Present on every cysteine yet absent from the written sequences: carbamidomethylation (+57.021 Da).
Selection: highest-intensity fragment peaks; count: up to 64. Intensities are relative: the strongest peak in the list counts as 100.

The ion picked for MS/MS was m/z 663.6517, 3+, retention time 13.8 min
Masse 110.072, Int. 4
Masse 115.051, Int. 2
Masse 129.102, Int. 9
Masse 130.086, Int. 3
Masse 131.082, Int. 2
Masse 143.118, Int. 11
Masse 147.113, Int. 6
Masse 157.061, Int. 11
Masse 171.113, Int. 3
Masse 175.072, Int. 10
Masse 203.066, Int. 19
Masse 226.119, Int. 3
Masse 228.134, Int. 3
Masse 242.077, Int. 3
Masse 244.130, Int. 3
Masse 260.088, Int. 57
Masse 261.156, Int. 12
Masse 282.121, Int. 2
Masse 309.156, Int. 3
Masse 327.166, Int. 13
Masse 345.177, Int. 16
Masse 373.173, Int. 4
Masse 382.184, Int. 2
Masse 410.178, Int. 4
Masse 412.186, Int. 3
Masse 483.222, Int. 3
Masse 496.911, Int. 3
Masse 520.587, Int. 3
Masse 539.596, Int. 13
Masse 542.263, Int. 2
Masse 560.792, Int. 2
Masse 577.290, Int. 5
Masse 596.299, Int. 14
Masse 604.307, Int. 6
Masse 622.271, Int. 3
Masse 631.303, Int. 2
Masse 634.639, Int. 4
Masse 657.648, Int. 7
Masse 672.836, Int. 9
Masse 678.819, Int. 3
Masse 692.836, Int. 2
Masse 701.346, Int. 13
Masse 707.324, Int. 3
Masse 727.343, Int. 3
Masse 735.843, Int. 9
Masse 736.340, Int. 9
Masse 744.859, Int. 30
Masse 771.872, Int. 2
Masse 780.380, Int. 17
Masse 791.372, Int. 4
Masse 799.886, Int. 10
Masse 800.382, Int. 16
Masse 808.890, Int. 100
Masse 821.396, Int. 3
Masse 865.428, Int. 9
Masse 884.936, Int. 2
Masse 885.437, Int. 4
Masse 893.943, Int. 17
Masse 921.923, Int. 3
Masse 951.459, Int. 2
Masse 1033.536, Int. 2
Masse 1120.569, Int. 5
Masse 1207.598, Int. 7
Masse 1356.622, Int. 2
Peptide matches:
1. SDGLGASGHSSSTNRNSINK, 0.99
Chemical formula: C77H129N29O33; Precursor mass error: +1.3 ppm; Intensity explained: 84%; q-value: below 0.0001; Protein: BTB/POZ domain-containing protein 8 (BTBD8, Q5XKL5); Protein's organism: Homo sapiens
Peak assignments: 147.113 is y_1 +K; 261.156 is y_2 +N; 131.082 is y_2 2+; 1033.536 is y_9; 1120.569 is y_10 +S; 560.792 is y_10 2+; 1207.598 is y_11 +S; 604.307 is y_11 2+; 672.836 is y_12 2+ +H; 701.346 is y_13 2+ +G; 744.859 is y_14 2+ +S; 780.380 is y_15 2+ +A; 808.890 is y_16 2+ +G; 865.428 is y_17 2+ +L; 577.290 is y_17 3+; 893.943 is y_18 2+ +G; 596.299 is y_18 3+; 951.459 is y_19 2+ +D; 634.639 is y_19 3+; 203.066 is b_2 +SD; 260.088 is b_3 +G; 373.173 is b_4 +L; 921.923 is b_19 2+; 129.102 is y_1-H2O; 130.086 is y_1-NH3; 244.130 is y_2-NH3; 692.836 is y_13-NH3 2+; 736.340 is y_14-NH3 2+; 771.872 is y_15-NH3 2+; 799.886 is y_16-H2O 2+; 800.382 is y_16-NH3 2+; 884.936 is y_18-H2O 2+; 885.437 is y_18-NH3 2+; 242.077 is b_3-H2O; 412.186 is b_5-H2O; 483.222 is b_6-H2O; 175.072 is a_2; 345.177 is a_4; 657.648 is parent-H2O 3+; 143.118 is internal GL-CO; 171.113 is internal GL; 228.134 is internal IN; 282.121 is internal SGH; 110.072 is immonium H

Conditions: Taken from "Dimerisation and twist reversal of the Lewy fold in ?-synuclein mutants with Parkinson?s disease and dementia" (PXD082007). Taxonomy: Homo sapiens. Experimental condition: material: brain; extract: sarkosyl-insoluble fraction; clinical group: Parkinson's disease; method: label-free LC-MS/MS, Q Exactive Plus. The digesting enzyme was trypsin. How were the ions fragmented? By HCD.